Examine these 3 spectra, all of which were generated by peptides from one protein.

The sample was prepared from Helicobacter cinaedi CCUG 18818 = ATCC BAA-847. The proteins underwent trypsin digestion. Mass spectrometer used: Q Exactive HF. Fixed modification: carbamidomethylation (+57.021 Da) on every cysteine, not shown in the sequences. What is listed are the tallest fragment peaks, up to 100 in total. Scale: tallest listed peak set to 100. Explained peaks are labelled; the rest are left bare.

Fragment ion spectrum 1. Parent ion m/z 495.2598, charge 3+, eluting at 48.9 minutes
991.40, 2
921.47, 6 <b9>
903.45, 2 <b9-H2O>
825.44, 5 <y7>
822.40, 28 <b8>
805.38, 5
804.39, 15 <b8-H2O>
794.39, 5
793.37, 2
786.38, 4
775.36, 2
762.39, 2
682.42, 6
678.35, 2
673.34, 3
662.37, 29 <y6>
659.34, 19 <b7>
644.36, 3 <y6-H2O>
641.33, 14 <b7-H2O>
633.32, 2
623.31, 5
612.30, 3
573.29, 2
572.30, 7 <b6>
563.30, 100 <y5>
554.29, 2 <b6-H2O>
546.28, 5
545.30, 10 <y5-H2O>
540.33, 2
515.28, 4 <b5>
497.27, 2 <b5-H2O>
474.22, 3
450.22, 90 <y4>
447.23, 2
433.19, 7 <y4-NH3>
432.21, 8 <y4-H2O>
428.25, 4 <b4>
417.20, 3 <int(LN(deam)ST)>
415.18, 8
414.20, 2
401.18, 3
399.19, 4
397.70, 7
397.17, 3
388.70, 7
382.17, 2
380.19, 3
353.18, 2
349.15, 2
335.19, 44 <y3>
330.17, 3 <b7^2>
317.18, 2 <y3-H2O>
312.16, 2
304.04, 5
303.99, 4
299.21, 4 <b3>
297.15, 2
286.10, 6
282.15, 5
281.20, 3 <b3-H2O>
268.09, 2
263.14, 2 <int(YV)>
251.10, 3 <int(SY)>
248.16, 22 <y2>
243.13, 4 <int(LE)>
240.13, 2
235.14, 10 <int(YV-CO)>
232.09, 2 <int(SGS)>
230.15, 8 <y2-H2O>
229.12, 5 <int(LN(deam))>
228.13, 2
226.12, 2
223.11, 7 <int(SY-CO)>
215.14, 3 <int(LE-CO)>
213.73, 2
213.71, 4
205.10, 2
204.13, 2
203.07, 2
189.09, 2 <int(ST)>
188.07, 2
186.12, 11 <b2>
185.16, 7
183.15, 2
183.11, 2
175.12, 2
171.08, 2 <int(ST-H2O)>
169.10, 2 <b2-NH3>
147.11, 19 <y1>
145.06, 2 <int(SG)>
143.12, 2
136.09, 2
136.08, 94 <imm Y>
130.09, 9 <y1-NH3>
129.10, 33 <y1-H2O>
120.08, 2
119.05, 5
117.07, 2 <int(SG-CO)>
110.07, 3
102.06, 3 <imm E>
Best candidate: GKLESGSYVLN(deam)STK
Chance of being right: 0.99

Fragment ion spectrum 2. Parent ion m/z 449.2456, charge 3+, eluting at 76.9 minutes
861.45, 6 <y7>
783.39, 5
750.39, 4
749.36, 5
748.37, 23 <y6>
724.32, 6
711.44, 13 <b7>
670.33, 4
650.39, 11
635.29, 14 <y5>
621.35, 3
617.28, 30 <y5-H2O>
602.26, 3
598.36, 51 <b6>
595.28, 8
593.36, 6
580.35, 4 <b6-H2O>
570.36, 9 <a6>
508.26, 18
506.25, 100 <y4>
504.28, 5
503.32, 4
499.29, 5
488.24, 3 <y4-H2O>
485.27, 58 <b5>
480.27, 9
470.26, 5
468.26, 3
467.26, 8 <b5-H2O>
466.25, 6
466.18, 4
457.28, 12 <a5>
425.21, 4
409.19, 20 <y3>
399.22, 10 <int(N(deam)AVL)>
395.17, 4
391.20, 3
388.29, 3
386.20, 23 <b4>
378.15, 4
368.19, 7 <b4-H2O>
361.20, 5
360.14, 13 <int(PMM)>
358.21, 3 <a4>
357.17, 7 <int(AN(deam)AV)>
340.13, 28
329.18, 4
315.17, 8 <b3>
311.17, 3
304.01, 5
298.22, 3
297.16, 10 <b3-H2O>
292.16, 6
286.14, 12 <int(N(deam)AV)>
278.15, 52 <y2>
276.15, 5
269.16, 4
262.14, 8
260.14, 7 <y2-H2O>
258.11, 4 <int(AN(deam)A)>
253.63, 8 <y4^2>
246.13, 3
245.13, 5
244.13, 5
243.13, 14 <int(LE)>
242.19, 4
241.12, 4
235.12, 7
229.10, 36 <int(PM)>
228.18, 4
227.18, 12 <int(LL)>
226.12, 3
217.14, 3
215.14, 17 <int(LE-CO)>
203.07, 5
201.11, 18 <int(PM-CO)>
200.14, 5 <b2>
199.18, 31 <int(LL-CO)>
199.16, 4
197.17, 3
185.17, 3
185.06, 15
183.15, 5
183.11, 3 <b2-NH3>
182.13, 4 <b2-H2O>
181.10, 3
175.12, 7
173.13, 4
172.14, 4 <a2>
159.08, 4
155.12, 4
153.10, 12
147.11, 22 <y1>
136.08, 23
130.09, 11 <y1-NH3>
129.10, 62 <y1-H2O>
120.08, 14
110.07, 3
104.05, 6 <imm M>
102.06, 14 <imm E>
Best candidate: KAN(deam)AVLLEPMMK
Chance of being right: 0.99

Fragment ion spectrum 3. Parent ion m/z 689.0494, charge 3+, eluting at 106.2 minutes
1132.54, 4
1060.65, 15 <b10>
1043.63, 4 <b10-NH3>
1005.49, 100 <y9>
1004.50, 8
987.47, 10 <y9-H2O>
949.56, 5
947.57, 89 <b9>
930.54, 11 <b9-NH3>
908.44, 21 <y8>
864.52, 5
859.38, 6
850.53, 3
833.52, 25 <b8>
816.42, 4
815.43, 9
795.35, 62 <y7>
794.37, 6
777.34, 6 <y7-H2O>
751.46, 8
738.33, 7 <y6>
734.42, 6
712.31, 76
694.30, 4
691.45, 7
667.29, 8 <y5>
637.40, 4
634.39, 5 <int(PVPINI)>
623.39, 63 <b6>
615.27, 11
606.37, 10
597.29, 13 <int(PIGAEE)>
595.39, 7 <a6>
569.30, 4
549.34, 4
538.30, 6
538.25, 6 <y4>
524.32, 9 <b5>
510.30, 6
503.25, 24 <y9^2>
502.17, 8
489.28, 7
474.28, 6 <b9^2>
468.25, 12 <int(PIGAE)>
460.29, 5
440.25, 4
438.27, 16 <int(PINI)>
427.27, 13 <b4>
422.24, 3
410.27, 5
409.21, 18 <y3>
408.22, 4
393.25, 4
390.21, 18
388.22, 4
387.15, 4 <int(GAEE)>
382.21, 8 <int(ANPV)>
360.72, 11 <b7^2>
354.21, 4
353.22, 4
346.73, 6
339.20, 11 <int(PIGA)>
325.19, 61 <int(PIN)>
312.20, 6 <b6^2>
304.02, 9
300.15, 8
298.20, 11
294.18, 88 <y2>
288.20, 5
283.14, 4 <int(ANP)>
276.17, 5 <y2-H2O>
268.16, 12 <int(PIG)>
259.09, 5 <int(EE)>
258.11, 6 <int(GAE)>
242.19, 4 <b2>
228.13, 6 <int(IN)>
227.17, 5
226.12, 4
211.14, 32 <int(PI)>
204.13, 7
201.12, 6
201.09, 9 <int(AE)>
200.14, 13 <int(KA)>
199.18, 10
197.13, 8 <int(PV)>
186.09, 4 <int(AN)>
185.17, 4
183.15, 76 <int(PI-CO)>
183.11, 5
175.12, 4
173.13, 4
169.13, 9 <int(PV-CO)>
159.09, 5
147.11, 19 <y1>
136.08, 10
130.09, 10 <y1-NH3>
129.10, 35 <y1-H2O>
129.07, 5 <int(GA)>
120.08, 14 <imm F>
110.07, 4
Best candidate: LKANPVPINIPIGAEEN(deam)FK
Chance of being right: 0.99

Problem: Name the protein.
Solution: Elongation factor G (fusA, A0AAI8MNR2).

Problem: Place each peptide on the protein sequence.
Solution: LKANPVPINIPIGAEENFK (155-173), GKLESGSYVLNSTK (333-346), KANAVLLEPMMK (595-606).

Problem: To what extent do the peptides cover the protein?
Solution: Sequence coverage: 45/692 residues, 7%.